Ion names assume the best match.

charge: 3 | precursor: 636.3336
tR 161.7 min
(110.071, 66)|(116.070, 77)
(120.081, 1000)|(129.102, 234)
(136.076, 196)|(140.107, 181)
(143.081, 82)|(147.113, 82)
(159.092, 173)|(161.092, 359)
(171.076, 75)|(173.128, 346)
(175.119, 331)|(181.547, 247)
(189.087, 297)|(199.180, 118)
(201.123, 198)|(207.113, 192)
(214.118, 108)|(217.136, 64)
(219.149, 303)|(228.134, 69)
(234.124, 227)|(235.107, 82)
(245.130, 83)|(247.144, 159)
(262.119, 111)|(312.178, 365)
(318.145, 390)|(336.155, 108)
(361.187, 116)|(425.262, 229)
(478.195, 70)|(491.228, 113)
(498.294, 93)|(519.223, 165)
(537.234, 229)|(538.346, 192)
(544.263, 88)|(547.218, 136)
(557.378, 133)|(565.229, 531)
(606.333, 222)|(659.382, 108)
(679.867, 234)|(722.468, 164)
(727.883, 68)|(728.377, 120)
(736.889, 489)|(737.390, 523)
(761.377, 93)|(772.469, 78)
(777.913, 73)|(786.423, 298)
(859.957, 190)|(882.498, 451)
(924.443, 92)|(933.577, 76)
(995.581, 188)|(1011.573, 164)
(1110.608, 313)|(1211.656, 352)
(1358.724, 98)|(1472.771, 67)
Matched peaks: 175.119 [y1 +R], 312.178 [y2 +H], 425.262 [y3 +L], 538.346 [y4 +L], 722.468 [y5 +K[Propionyl]], 882.498 [y6 +C[Carbamidomethyl]], 995.581 [y7 +I], 498.294 [y7^2], 1110.608 [y8 +D], 1211.656 [y9 +T], 606.333 [y9^2], 1358.724 [y10 +F], 679.867 [y10^2], 1472.771 [y11 +N], 736.889 [y11^2], 786.423 [y12^2 +V], 859.957 [y13^2 +F], 189.087 [b2 +TS], 336.155 [b3 +F], 727.883 [y11-18^2], 728.377 [y11-17^2], 777.913 [y12-17^2], 171.076 [b2-18], 318.145 [b3-18], 161.092 [a2], 207.113 [int SF-28], 214.118 [int VN], 219.149 [int FV-28], 234.124 [int NF-28], 235.107 [int SF], 247.144 [int FV], 262.119 [int NF], 361.187 [int FVN], 478.195 [int NFTD], 110.071 [imm. H], 120.081 [imm. F], 737.390 [y11^2 isotope]
Call: TSFVNFTDIC[Carbamidomethyl]K[Propionyl]LLHR
Certainty: 90%
Modifications: carbamidomethylation on C10 and propionylation on K11
Molecular formula: C86H135N23O24S
Precursor error: +1.0 ppm
Intensity explained: 68%
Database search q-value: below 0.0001
Organism: Homo sapiens
Order not shown by the fragments: T1-S2

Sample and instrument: The study covers Escherichia coli and Homo sapiens. Experimental condition: strain: A549; material: cells; treatment: no fixation; dose: 1 mM labeling reagent; time: 30 min labeling; medium: Ham's F-12K with 10% FBS. Protein digestion was performed with trypsin. The instrument in this experiment was Orbitrap Eclipse; ions were fragmented by HCD.